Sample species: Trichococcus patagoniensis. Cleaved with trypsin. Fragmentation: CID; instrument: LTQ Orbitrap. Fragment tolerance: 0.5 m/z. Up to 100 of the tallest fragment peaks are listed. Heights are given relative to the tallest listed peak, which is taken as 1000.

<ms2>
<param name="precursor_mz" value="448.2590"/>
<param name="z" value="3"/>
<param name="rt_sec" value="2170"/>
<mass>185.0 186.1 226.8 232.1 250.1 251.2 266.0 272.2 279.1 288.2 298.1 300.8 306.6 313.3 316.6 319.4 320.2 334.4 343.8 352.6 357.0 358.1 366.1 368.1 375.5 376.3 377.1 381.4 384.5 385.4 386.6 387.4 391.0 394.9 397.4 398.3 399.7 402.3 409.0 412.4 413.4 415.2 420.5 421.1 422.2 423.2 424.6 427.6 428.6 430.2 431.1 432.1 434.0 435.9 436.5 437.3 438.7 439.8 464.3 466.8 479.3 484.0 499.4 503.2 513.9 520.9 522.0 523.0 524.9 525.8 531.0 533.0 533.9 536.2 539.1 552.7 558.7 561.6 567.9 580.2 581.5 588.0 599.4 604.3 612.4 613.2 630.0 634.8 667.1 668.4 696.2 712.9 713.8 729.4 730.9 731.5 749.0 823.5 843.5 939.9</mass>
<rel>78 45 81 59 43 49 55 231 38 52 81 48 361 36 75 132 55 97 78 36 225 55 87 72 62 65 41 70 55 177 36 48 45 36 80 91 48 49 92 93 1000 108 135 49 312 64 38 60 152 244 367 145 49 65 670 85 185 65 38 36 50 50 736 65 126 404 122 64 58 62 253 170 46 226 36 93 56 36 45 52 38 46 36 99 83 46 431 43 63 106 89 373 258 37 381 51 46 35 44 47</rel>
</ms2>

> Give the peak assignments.
499.4 [y4], 306.6 [b6-H2O++ or y5++], 272.2 [y2], 536.2 [b10++], 385.4 [y3], 415.2 [b4-NH3], 366.1 [b7++], 612.4 [y5], 731.5 [b7]

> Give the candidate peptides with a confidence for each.
- M[Oxidation]NLGVVTLNIPR - near certain